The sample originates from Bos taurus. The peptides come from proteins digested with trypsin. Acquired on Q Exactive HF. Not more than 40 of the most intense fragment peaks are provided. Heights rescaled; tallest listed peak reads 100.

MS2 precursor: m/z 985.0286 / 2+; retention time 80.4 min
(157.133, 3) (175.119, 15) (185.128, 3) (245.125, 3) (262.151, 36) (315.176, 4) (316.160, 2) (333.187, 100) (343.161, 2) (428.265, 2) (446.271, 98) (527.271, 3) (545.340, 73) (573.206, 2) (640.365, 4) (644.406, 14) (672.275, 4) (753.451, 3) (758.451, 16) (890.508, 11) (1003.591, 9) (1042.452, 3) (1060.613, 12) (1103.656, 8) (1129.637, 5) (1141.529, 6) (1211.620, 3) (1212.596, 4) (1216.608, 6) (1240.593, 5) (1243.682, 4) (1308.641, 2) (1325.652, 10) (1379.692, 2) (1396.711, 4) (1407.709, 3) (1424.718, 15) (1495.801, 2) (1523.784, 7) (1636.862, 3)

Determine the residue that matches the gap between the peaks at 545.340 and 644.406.
The observed gap, 99.066, agrees with the residue mass of valine (V), 99.068.

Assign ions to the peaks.
175.119  y1 +R
262.151  y2 +S
333.187  y3 +A
446.271  y4 +I
545.340  y5 +V
644.406  y6 +V
758.451  y7 +N
1216.608  y11
185.128  b2 +AI
640.365  b6
753.451  b7 +L
890.508  b8 +H
1003.591  b9 +L
1060.613  b10 +G
1325.652  b12 +C[Trioxidation]N
1424.718  b13 +V
1523.784  b14 +V
1636.862  b15 +I
245.125  y2-NH3
315.176  y3-H2O
316.160  y3-NH3
428.265  y4-H2O
157.133  a2
343.161  internal VNE

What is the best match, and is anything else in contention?
AIVNELLHLGC[Trioxidation]NVVIASR (good)

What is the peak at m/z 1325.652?
The signal at m/z 1325.652 corresponds to b12, namely the first 12 residues (AIVNELLHLGCN), charge 1+.

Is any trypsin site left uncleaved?
No missed sites.

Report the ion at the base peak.
m/z 333.187 is y3: the last 3 residues (ASR), charge 1+.

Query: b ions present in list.
b2, b6, b7, b8, b9, b10, b12, b13, b14 and b15.